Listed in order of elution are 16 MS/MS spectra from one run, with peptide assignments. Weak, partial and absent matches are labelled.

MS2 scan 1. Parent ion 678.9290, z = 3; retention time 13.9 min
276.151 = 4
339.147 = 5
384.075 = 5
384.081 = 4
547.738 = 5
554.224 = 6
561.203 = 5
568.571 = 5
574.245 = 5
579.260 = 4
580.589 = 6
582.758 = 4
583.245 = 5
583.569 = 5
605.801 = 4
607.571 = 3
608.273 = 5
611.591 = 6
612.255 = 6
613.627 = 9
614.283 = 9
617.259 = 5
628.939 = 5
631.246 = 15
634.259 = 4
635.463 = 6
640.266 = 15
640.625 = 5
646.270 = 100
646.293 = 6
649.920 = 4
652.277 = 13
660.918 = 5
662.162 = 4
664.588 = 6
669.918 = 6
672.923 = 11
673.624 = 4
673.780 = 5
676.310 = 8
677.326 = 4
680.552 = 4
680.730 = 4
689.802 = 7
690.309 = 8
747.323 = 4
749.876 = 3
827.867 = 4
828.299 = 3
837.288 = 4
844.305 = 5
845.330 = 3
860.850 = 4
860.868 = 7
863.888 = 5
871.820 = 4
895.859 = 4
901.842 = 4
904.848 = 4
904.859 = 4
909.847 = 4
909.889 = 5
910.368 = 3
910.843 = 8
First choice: SES(ph)GTDLREHS(ph)PSESEK
Conf.: medium
Runners-up: SESGT(ph)DLREHS(ph)PSESEK, very low; S(ph)ESGTDLREHS(ph)PSESEK, very low
Positional isomers that this scan does not fully resolve.
Matched peaks (top candidate): 276.151 is y2+, 384.081 is b3+, 547.738 is b10-H3PO4++, 579.260 is y5+, 631.246 is b11-H3PO4++, 646.270 is p-H3PO4+++, 649.920 is y16+++, 672.923 is p-H2O+++, 676.310 is y6+, 689.802 is y11++, 690.309 is y11++ isotope, 747.323 is y12++, 828.299 is b14-NH3++, 860.868 is y15-H3PO4++, 895.859 is b16-H3PO4++, 909.847 is y15++

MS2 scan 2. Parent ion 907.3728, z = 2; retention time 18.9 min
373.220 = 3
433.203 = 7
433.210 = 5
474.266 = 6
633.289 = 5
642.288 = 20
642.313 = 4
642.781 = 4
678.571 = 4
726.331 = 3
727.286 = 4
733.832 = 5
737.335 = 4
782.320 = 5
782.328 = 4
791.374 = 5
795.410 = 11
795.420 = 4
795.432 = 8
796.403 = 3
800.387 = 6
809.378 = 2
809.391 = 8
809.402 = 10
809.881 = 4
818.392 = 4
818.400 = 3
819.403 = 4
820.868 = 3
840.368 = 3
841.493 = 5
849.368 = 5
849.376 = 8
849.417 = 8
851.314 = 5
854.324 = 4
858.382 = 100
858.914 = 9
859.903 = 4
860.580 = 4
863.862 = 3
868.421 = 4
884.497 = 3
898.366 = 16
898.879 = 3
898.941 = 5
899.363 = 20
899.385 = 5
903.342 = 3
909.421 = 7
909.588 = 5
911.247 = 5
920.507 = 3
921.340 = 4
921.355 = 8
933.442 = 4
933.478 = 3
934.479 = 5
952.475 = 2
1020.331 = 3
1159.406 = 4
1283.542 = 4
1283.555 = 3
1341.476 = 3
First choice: SYIS(ph)PHSS(ph)PSHTPTR
Conf.: medium
Runners-up: SYIS(ph)PHS(ph)SPSHTPTR, very low
Positional isomers that this scan does not fully resolve.
Matched peaks (top candidate): 373.220 is y3+, 433.210 is b4-H3PO4+, 474.266 is y4+, 642.288 is y11++, 782.320 is y13++, 795.410 is y7+, 858.382 is p-H3PO4++, 863.862 is y14++, 898.366 is p-H2O++, 921.355 is b8-H3PO4+, 1283.555 is y11+

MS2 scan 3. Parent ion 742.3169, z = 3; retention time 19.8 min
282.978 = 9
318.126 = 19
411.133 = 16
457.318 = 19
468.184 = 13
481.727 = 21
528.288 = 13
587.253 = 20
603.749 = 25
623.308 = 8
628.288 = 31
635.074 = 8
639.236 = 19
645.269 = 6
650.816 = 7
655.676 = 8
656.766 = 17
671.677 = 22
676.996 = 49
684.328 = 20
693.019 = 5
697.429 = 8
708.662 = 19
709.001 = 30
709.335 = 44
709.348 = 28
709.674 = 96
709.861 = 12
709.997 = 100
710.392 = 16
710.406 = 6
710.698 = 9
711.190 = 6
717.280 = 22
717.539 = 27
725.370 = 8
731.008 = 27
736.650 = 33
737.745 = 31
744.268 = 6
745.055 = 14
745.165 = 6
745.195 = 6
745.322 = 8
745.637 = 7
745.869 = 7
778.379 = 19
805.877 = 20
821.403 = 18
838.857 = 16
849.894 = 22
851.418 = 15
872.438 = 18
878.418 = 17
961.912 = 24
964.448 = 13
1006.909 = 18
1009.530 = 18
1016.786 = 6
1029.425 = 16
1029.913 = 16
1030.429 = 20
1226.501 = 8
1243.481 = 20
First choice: SGTGS(ph)GGSTPHISGPGPGRPSS(ph)K
Conf.: very low
Runners-up: SGTGS(ph)GGSTPHISGPGPGRPS(ph)SK, very low; S(ph)GTGSGGSTPHISGPGPGRPS(ph)SK, very low; S(ph)GTGSGGSTPHISGPGPGRPSS(ph)K, very low
Positional isomers that this scan does not fully resolve.
Matched peaks (top candidate): 481.727 is y9++, 603.749 is b13++, 710.392 is y7-H3PO4+, 736.650 is p-NH3+++, 821.403 is y16++, 849.894 is y17++, 878.418 is y18++, 961.912 is y19++

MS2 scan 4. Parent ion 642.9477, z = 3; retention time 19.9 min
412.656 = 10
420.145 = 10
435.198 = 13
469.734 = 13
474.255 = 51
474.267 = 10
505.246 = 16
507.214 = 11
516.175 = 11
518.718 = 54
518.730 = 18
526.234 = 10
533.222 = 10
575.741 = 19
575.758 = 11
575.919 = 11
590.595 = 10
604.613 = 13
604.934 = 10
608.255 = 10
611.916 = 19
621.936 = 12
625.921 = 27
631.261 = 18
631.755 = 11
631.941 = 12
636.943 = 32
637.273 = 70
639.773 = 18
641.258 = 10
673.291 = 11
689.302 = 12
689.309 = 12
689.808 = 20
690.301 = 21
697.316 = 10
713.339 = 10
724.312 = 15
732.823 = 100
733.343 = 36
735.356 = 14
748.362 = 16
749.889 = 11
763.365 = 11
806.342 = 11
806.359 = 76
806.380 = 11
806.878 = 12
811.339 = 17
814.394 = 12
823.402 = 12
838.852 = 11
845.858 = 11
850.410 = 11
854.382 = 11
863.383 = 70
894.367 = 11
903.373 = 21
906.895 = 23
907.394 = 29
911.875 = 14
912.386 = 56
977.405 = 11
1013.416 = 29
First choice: NSNFSVQHPSSTS(ph)PTEK
Conf.: fairly high
Matched peaks: 474.255 is y4+, 507.214 is y9++, 575.741 is y10++, 575.919 is y15+++, 604.934 is y16+++, 631.261 is y11-NH3++, 636.943 is p-H2O+++, 637.273 is p-NH3+++, 639.773 is y11++, 641.258 is y5+, 689.309 is y12++, 724.312 is y13-NH3++, 732.823 is y13++, 806.359 is y14++, 811.339 is y7-H2O+, 814.394 is y15-H3PO4++, 854.382 is y15-H2O++, 863.383 is y15++, 906.895 is y16++, 907.394 is y16++ isotope, 1013.416 is y9+

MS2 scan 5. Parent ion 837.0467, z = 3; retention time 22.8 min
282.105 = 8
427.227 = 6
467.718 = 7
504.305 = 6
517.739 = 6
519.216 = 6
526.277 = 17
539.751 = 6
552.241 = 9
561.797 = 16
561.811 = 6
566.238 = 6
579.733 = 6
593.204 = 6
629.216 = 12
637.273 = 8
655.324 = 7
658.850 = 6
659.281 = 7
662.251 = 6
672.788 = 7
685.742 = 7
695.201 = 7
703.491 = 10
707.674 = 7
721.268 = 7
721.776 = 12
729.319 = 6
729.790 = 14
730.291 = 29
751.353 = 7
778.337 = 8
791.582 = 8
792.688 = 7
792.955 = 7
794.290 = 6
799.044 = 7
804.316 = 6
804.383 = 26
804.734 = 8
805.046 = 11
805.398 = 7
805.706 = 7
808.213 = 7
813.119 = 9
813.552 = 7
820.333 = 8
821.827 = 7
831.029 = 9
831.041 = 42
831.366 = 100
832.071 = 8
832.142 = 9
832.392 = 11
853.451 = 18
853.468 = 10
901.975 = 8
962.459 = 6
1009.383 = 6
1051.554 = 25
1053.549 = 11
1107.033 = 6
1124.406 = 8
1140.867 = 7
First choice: QEARS(ph)DKS(ph)PDLAPTPAPQSTPR
Conf.: low
Matched peaks: 427.227 is y8++, 526.277 is y10++, 561.797 is y11++, 629.216 is b10-NH3++, 685.742 is b11-NH3++, 721.268 is b12-NH3++, 721.776 is b12-NH3++ isotope, 729.319 is b13-H3PO4++, 729.790 is b12++, 804.383 is p-H3PO4+++, 820.333 is b14-NH3++, 831.041 is p-H2O+++, 831.366 is p-NH3+++, 853.451 is y8+, 1051.554 is y10+

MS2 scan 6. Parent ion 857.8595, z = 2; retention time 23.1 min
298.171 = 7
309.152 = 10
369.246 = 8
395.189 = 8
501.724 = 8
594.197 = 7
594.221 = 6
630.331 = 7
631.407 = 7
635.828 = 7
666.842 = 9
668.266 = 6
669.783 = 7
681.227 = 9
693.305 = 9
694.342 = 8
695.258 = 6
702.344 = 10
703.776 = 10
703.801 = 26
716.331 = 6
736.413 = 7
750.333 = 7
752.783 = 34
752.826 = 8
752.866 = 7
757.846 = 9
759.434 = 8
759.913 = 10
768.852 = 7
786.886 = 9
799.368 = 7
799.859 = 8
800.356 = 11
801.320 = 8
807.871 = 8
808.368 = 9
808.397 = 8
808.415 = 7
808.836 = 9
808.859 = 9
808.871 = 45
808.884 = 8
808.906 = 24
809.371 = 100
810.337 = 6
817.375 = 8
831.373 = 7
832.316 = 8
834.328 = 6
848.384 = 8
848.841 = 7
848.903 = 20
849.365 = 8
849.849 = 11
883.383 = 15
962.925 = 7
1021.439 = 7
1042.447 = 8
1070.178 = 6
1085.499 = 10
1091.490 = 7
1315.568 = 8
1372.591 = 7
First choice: LPSSET(ph)HPEESMYK
Conf.: very low
Runners-up: LPSS(ph)ETHPEESMYK, very low; LPS(ph)SETHPEESMYK, very low
Positional isomers that this scan does not fully resolve.
Matched peaks (top candidate): 298.171 is b3+, 501.724 is y8-H2O++, 594.221 is b10++, 695.258 is b6+, 703.801 is y12-H3PO4++, 752.783 is y12++, 801.320 is y13++, 808.871 is p-H3PO4++, 832.316 is b7+, 848.841 is p-H2O++, 883.383 is y7+

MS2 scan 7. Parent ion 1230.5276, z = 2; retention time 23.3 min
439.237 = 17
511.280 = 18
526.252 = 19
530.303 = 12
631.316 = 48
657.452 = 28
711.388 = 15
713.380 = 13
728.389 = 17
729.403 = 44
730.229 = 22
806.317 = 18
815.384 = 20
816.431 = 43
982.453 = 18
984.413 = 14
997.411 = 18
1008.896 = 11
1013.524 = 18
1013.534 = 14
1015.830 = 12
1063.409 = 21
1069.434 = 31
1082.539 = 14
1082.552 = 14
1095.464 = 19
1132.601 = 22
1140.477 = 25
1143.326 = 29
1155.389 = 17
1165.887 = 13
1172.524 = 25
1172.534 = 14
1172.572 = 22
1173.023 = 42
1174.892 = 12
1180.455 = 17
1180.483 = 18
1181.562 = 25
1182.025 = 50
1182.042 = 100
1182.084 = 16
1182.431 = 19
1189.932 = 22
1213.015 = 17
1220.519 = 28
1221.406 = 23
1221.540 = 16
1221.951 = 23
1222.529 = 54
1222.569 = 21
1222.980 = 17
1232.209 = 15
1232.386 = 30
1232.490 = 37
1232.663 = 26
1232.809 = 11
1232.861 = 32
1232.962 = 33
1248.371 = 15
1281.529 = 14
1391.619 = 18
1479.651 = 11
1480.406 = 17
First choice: ALSSAVQASPTS(ph)PGGSPSS(ph)PSSGQR
Conf.: very low
Runners-up: ALSSAVQASPTS(ph)PGGS(ph)PSSPSSGQR, very low; ALSSAVQASPTS(ph)PGGSPS(ph)SPSSGQR, very low; ALSSAVQAS(ph)PTSPGGSPSS(ph)PSSGQR, very low
Positional isomers that this scan does not fully resolve.
Matched peaks (top candidate): 631.316 is y6+, 728.389 is b8+, 1013.524 is b11+, 1069.434 is y10+, 1082.552 is b12-H3PO4+, 1391.619 is b15+

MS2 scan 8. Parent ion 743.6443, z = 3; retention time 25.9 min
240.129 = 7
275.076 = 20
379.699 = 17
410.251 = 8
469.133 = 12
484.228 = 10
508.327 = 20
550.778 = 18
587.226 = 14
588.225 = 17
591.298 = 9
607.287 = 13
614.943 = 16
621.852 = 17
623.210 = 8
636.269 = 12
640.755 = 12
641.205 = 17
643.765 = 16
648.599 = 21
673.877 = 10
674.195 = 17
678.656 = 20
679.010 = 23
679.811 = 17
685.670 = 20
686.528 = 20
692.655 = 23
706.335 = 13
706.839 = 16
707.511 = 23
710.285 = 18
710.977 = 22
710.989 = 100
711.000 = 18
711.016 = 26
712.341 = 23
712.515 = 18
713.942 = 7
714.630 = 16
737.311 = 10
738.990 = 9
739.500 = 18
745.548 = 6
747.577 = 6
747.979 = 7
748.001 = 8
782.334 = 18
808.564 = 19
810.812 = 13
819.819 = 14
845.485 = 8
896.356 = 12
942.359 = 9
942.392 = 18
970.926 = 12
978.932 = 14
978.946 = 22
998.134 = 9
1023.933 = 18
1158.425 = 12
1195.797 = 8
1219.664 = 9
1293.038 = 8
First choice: S(ph)PPRPSPGSLHY(ph)SDEDVTK
Conf.: very low
Runners-up: SPPRPS(ph)PGSLHY(ph)SDEDVTK, very low; SPPRPS(ph)PGSLHYS(ph)DEDVTK, very low; S(ph)PPRPSPGSLHYS(ph)DEDVTK, very low
Positional isomers that this scan does not fully resolve.
Matched peaks (top candidate): 379.699 is b8-H3PO4++, 587.226 is y9++, 591.298 is y5+, 643.765 is y10++, 706.335 is y6+, 710.285 is b12-NH3++, 710.989 is p-H3PO4+++, 782.334 is b7-NH3+, 810.812 is b14-H2O++, 819.819 is b14++, 942.392 is b17-H3PO4++

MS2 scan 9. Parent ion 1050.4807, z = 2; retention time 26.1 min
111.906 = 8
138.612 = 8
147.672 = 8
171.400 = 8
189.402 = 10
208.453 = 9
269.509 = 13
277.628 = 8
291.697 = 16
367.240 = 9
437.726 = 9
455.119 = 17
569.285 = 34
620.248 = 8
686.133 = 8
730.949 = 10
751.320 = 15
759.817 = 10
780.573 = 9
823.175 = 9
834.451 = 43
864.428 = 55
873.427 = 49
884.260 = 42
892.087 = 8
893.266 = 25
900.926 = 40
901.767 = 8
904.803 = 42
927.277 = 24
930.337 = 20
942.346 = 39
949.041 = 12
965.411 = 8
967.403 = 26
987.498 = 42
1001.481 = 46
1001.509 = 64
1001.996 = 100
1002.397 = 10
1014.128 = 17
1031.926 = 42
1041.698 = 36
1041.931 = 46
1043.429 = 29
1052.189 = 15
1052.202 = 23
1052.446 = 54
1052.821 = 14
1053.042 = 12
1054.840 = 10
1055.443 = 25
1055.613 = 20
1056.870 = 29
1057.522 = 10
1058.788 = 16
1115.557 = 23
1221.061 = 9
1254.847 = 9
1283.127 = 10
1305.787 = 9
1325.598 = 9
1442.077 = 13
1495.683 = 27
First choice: DDFVQIGKGPTNNT(ph)C(cam)VVR
Conf.: very low
Runners-up: DDFVQIGKGPT(ph)NNTC(cam)VVR, very low
Positional isomers that this scan does not fully resolve.
Matched peaks (top candidate): 1001.481 is p-H3PO4++, 1043.429 is y8+, 1057.522 is b10+, 1325.598 is y11+, 1495.683 is y13+

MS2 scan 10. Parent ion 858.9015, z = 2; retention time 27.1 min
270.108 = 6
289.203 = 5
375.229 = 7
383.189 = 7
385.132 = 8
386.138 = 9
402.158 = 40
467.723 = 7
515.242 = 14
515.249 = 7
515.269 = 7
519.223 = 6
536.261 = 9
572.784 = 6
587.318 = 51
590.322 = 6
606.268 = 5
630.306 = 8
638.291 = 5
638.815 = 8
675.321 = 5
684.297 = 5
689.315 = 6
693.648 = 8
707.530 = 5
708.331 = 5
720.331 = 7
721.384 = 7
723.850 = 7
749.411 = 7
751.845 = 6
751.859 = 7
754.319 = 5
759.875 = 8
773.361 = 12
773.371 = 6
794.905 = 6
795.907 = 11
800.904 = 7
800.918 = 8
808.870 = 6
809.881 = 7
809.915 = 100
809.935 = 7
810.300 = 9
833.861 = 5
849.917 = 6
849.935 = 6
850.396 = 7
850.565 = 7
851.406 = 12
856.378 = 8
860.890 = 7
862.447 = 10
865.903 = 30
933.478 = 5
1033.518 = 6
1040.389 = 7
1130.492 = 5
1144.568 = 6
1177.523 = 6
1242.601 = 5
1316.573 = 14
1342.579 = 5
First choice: VDNLTYRTS(ph)PDSLR
Conf.: fairly high
Matched peaks: 587.318 is y5+, 638.291 is y10++, 689.315 is b6-NH3+, 751.859 is y12++, 754.319 is y6+, 809.915 is p-H3PO4++, 850.396 is p-NH3++, 862.447 is b7+, 1130.492 is b9+, 1342.579 is b11+

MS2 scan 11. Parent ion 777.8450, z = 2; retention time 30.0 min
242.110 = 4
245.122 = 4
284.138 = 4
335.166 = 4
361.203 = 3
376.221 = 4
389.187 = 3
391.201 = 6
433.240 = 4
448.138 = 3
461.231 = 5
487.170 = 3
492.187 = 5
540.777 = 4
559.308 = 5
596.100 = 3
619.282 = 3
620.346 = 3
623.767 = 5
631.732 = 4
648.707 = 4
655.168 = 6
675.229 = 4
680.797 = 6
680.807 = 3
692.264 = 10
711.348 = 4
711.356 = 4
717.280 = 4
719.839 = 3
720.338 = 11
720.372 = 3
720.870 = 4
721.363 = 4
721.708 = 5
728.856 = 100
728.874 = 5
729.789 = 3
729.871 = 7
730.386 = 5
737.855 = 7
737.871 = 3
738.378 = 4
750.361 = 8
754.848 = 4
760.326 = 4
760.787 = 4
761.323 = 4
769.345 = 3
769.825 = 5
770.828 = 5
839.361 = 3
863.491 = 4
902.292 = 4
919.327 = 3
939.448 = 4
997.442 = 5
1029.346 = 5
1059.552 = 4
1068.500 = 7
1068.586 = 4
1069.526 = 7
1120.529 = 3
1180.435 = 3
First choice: RYS(ph)GNMEYVISR
Conf.: low
Matched peaks: 245.122 is y2-NH3+, 376.221 is internal-YVI, 389.187 is b3-H3PO4+, 487.170 is b3+, 620.346 is y5-NH3+, 728.856 is p-H3PO4++, 1068.500 is y9+, 1180.435 is b9+

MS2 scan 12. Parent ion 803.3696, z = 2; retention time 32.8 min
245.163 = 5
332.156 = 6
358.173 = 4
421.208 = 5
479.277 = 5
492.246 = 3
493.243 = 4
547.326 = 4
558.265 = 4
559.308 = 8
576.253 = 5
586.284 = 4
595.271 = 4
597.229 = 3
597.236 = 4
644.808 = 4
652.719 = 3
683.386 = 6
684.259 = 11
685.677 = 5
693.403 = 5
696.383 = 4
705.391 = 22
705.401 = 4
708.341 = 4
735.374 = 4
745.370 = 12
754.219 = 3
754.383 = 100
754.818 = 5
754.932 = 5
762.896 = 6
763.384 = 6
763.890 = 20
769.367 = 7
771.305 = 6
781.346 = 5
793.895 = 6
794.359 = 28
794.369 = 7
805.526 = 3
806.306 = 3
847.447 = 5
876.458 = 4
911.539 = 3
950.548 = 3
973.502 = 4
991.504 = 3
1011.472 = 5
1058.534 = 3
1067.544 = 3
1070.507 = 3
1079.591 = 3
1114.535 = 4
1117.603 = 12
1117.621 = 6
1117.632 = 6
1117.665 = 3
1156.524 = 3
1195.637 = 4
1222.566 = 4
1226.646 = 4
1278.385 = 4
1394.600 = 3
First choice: RGS(ph)LTLTISGES(ph)PK
Conf.: low
Runners-up: RGSLT(ph)LTISGES(ph)PK, very low
Positional isomers that this scan does not fully resolve.
Matched peaks (top candidate): 586.284 is y6-H3PO4+, 597.229 is y5+, 684.259 is y6+, 708.341 is b6+, 754.383 is p-H3PO4++, 794.359 is p-H2O++, 911.539 is b9-H3PO4+, 991.504 is b9-H2O+, 1011.472 is y9+

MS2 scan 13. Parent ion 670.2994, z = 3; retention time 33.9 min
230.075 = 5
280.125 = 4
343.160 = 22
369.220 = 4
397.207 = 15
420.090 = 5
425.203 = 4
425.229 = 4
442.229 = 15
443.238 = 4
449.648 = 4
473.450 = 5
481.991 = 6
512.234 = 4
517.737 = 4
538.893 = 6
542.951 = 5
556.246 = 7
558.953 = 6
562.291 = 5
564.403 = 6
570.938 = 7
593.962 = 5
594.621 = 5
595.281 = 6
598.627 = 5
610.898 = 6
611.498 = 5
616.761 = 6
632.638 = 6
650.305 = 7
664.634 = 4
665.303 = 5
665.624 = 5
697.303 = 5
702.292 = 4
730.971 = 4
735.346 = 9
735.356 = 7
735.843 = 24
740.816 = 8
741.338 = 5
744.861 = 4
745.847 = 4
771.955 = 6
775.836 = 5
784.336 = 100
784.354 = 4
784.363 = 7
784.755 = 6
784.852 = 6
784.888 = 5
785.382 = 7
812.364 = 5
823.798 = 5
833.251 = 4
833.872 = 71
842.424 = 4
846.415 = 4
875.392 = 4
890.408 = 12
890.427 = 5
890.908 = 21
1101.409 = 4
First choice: DNLVSSIHTDDS(ph)LEVER
Conf.: fairly high
Runners-up: DNLVSSIHT(ph)DDSLEVER, very low
Positional isomers that this scan does not fully resolve.
Matched peaks (top candidate): 230.075 is b2+, 343.160 is b3+, 425.203 is b4-NH3+, 442.229 is b4+, 512.234 is b5-NH3+, 556.246 is y14+++, 664.634 is p-NH3+++, 697.303 is y11++, 735.346 is y13-H3PO4++, 740.816 is y12++, 784.336 is y13++, 784.888 is y14-H3PO4++, 785.382 is y14-H3PO4++ isotope, 812.364 is y6+, 833.872 is y14++, 890.408 is y15++, 890.908 is y15++ isotope

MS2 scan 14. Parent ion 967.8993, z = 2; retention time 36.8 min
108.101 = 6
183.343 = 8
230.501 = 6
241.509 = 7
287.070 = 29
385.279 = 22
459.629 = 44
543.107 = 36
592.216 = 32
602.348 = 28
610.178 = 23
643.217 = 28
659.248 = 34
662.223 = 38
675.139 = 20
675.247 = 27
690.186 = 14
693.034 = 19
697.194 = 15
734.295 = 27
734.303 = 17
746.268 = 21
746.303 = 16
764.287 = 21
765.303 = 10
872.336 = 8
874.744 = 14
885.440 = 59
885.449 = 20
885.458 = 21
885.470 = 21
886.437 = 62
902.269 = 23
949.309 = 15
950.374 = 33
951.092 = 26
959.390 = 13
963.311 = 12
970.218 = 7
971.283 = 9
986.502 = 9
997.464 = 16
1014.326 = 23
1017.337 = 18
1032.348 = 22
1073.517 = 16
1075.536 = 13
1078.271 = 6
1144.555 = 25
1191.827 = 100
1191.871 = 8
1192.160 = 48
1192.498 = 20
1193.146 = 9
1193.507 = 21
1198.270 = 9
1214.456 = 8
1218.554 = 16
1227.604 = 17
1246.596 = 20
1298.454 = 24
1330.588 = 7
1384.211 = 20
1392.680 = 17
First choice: S(ph)MDEFTASTPADLGEAGR
Conf.: fairly high
Matched peaks: 543.107 is b4+, 592.216 is b5-H3PO4+, 690.186 is b5+, 764.287 is b7-H3PO4+, 885.440 is y9+, 949.309 is b8+, 959.390 is p-NH3++, 986.502 is y10+, 1032.348 is b9-H2O+, 1073.517 is y11+, 1144.555 is y12+, 1227.604 is y13-H2O+, 1392.680 is y14+

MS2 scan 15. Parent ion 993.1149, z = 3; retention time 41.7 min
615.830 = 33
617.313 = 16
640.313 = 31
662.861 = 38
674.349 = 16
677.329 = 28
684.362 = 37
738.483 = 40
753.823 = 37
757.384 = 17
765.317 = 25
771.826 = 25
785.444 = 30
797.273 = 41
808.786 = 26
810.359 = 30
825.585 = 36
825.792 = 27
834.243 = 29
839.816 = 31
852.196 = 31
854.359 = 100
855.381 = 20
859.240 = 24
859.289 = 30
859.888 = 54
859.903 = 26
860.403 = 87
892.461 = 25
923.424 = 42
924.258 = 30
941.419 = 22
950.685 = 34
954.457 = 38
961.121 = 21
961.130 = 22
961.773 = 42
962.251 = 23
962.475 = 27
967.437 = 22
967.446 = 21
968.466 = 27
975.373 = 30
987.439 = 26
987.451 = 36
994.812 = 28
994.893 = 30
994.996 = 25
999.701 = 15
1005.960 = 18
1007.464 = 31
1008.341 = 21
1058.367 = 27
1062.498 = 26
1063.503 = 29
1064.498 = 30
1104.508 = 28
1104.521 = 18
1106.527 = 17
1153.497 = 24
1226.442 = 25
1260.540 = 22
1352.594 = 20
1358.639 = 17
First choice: KKPEDS(ph)PSDDDVLIVYELT(ph)PTAEQK
Conf.: low
Runners-up: KKPEDS(ph)PSDDDVLIVYELTPT(ph)AEQK, very low
Positional isomers that this scan does not fully resolve.
Matched peaks (top candidate): 753.823 is b13++, 765.317 is b6+, 810.359 is b14++, 854.359 is y7+, 859.903 is b15++, 941.419 is b16++, 967.446 is y8+, 987.439 is p-NH3+++, 1005.960 is b17++, 1062.498 is b18++, 1358.639 is y11+

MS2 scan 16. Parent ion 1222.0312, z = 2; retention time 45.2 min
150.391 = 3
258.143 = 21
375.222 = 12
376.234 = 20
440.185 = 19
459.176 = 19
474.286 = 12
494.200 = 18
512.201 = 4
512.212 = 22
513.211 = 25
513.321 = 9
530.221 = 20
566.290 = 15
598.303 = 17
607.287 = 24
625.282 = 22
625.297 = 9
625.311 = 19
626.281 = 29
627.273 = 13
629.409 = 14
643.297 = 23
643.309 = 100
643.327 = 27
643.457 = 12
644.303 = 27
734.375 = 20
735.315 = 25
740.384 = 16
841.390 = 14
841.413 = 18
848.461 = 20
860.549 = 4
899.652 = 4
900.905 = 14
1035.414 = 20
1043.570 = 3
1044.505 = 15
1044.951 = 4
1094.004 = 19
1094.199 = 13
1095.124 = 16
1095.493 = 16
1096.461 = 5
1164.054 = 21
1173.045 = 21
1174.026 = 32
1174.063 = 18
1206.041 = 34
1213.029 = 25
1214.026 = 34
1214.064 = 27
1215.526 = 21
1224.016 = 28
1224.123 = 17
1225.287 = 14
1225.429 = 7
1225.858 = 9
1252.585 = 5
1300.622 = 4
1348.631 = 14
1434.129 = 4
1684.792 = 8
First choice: EQNSALPTSS(ph)QDEELMEVVEK
Conf.: very low
Runners-up: EQNSALPTS(ph)SQDEELMEVVEK, very low; EQNSALPT(ph)SSQDEELMEVVEK, very low
Positional isomers that this scan does not fully resolve.
Matched peaks (top candidate): 258.143 is y2-H2O+, 375.222 is y3+, 459.176 is b4+, 474.286 is y4+, 512.212 is b5-H2O+, 530.221 is b5+, 625.297 is b6-H2O+, 626.281 is b6-NH3+, 643.309 is b6+, 734.375 is y6+, 841.413 is b8+, 1044.505 is y19-H3PO4++, 1173.045 is p-H3PO4++, 1213.029 is p-H2O++, 1348.631 is y11+

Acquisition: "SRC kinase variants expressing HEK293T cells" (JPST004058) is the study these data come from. The origin of the sample is Homo sapiens. Sample details: strain: HEK293T; material: cell lysate; extract: TiO2 phosphopeptide enrichment; genotype: GFP only (control). The peptides come from proteins digested with trypsin.